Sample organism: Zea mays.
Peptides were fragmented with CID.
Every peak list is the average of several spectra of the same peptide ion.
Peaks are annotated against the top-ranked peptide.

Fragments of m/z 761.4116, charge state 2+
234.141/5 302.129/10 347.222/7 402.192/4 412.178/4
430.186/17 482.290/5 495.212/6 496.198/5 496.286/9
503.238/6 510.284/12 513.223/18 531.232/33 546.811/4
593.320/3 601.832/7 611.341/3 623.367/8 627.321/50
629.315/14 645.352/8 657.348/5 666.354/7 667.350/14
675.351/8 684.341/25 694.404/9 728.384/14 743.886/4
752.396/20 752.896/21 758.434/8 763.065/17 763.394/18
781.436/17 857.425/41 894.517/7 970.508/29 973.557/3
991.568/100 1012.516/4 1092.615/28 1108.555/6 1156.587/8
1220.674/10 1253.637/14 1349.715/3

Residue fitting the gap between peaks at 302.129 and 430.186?
For a gap of 128.057, the match is glutamine (Q), with residue mass 128.059.

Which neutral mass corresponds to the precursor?
Using (m/z − 1.00728) × 2, the mass is 1520.809 Da.

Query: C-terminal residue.
Residue: lysine (K).

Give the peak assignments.
- 234.14: y2
- 302.13: b3
- 347.22: y3
- 402.19: a4
- 412.18: b4-H2O
- 430.19: b4
- 482.29: internal PLSAL
- 496.29: y9++
- 503.24: a5
- 510.28: y4
- 513.22: b5-H2O
- 531.23: b5
- 546.81: y10++
- 601.83: y11-H2O++
- 623.37: y5
- 645.35: internal PLSALY
- 666.35: y12-H2O++
- 694.40: y6
- 752.40: prec-H2O++
- 752.90: prec-H2O++ 13C
- 781.44: y7
- 894.52: y8
- 973.56: y9-H2O
- 991.57: y9
- 1012.52: b10
- 1092.62: y10
- 1220.67: y11
- 1349.72: y12

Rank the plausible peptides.
1) TAEQTPLSALYISK [near certain]

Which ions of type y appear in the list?
y2, y3, y4, y5, y6, y7, y8, y9, y10, y11 and y12.

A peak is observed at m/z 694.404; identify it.
Peak m/z 694.404 -> y6: the last 6 residues (ALYISK), charge 1+.

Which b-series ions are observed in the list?
b3, b4, b5 and b10.